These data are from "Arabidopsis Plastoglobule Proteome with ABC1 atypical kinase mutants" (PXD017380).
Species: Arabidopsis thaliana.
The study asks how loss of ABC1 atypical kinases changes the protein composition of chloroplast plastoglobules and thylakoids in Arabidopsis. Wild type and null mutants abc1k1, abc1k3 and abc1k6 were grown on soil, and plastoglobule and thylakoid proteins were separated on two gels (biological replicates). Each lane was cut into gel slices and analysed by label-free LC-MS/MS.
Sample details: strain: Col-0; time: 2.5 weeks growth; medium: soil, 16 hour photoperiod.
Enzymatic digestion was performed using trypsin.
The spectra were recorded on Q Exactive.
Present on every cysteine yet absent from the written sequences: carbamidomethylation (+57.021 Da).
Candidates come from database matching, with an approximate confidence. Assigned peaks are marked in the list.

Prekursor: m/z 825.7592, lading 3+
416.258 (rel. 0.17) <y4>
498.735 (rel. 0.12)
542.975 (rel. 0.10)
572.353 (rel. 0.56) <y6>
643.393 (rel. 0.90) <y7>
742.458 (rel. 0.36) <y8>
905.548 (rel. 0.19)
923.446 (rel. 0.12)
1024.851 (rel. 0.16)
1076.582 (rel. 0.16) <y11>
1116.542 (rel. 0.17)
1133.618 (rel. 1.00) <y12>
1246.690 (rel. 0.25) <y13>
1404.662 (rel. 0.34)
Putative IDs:
1. SSLTSSGYEGLFLGGNYVAGVALGR - good, 90%
Modified residues: none
Elemental formula: C110H171N29O36
Theoretical neutral mass: 2474.2442 Da
Precursor mass error: +4.7 ppm
Intensity explained: 74%
Stretches of unproven order: S1-F12, G15-Y17, G20-V21, A22-R25